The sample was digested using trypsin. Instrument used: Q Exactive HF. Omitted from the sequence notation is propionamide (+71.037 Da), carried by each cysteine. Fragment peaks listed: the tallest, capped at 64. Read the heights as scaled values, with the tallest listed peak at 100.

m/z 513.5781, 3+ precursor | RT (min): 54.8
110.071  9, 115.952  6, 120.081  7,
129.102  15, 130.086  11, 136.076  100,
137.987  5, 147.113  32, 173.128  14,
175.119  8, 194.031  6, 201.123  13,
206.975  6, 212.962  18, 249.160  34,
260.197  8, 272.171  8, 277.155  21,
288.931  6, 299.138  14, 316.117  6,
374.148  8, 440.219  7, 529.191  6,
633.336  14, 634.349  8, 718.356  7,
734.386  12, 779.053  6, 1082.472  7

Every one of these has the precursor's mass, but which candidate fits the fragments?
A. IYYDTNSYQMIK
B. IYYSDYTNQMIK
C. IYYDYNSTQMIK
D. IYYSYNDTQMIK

B - IYYSDYTNQMIK.

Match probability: 99%
Fragment ions:
129.102	y_1-H2O+
130.086	y_1-NH3+
136.076	imm(Y)
147.113	y_1+
249.160	a_2+
260.197	y_2+
277.155	b_2+
374.148	internal-NQM
440.219	b_3+
529.191	internal-YYSD
633.336	y_5+
734.386	y_6+
1082.472	y_9-NH3+